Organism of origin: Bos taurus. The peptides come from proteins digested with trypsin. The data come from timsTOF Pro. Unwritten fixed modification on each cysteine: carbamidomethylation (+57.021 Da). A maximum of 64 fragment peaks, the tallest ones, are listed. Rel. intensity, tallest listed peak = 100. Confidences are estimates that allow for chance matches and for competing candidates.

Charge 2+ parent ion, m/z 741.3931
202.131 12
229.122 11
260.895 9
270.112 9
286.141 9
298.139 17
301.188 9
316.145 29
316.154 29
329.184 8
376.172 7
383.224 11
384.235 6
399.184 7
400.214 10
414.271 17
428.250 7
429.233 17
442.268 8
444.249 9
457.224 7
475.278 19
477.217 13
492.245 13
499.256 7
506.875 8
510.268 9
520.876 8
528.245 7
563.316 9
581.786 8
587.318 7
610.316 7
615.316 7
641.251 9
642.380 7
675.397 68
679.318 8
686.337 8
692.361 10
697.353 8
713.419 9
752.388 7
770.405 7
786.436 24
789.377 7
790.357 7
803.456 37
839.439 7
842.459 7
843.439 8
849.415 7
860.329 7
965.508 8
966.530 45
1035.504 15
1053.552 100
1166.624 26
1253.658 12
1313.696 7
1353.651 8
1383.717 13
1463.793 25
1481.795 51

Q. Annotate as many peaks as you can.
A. y4+ = 475.278, y6+ = 675.397, y7+ = 803.456, y8+ = 966.530, y9+ = 1053.552, y10+ = 1166.624, y11+ = 1253.658, b2+ = 229.122, b3+ = 316.154, b4+ = 429.233, b6+ = 679.318, y7-NH3+ = 786.436, b3-H2O+ = 298.139, b7-H2O+ = 789.377, b7-NH3+ = 790.357, internal-LSYQ = 492.245

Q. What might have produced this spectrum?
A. VESLSYQLSSLQK
Confidence in the match: 99%
Close rivals: n/a

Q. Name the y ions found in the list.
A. y4, y6, y7, y8, y9, y10 and y11.

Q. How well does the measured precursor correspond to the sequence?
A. The expected m/z is 741.3959, making the error -3.8 ppm.

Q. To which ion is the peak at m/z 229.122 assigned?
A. Ion b2+ is the peak at m/z 229.122: the first 2 residues (VE), charge 1+.

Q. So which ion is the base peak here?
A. The ion at m/z 1053.552 is y9+, corresponding to the last 9 residues (SYQLSSLQK), charge 1+.